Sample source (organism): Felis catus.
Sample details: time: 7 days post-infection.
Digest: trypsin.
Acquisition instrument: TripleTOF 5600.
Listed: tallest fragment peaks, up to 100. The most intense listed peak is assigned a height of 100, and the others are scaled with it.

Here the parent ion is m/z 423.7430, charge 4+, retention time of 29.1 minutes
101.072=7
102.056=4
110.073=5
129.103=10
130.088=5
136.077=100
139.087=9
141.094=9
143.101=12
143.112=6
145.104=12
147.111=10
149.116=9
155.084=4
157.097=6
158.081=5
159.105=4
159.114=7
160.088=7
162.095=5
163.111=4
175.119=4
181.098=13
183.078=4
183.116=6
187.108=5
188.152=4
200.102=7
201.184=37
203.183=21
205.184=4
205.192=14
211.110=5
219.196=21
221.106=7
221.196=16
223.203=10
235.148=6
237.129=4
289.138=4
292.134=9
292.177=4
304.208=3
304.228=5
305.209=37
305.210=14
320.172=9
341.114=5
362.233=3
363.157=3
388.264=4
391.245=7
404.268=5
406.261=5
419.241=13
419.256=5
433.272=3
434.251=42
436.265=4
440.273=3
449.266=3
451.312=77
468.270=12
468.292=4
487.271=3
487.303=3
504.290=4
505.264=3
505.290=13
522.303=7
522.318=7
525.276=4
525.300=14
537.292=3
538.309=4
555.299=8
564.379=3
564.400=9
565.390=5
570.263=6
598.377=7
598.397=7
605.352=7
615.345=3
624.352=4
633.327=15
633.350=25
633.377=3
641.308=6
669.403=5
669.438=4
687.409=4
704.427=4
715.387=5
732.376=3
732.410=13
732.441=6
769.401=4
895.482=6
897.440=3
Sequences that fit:
1) [iTRAQ8plex]-EAQVYQAFK[iTRAQ8plex] [0.99]
Molecular formula: C64[13C]14H122N18[15N]2O21
Monoisotopic mass: 1690.9504 Da
Precursor error: -4.4 ppm
Matched intensity: 38%
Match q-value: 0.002
Protein match: Succinate--CoA ligase [ADP-forming] subunit beta, mitochondrial (SUCLG2, A0ABI7W6B3)
Protein positions: 339-347
Protein's organism: Felis catus
Precursor neutral mass: 1690.943 Da
Order not shown by the fragments: Q6-A7
Fragment assignments:
136.08: immonium Y
305.21: intact tag
406.26: a1
419.24: precursor-H2O⁴⁺
434.25: b1
451.31: y1
487.27: b2-H2O
505.29: b2
598.38: y2
605.35: a3
615.35: b3-H2O
633.35: b3
715.39: b4-NH3
732.41: b4
895.48: b5